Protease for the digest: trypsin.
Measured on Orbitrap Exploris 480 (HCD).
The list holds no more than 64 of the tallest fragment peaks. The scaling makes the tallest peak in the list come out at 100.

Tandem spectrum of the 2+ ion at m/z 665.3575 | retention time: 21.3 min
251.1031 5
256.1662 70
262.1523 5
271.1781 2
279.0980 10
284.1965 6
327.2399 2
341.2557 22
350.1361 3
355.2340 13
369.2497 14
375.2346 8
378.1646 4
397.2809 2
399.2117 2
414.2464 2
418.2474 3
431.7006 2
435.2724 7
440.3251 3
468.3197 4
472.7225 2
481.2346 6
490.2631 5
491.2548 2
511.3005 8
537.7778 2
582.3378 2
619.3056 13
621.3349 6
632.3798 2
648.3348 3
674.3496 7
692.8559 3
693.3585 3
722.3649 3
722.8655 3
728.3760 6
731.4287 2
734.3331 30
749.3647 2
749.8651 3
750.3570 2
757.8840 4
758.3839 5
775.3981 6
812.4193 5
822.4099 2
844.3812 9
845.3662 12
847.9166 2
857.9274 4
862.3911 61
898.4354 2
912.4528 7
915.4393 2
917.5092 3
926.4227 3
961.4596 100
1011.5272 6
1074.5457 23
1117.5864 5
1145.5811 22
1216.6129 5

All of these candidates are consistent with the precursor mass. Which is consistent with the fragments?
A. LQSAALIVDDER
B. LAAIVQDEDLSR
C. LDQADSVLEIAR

LAAIVQDEDLSR, labeled B.

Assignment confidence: probable, 90%
Assignments: y2 = 262.1523; y3 = 375.2346; y4 = 490.2631; y5 = 619.3056; y6 = 734.3331; y7 = 862.3911; y7++ = 431.7006; y8 = 961.4596; y8++ = 481.2346; y9 = 1074.5457; y9++ = 537.7778; y10 = 1145.5811; y11 = 1216.6129; b3 = 256.1662; b4 = 369.2497; b5 = 468.3197; y7-H2O = 844.3812; y7-NH3 = 845.3662; y8-NH3++ = 472.7225; a4 = 341.2557; a5 = 440.3251; AIV internal = 284.1965; AAIV internal = 355.2340
Probably co-isolated: YDAEAGEFVVHTPTETAR, charge 3, m/z 664.98; its peaks: b2 = 279.0980; b3 = 350.1361; y6 = 674.3496; y7 = 775.3981; y8 = 912.4528; y9 = 1011.5272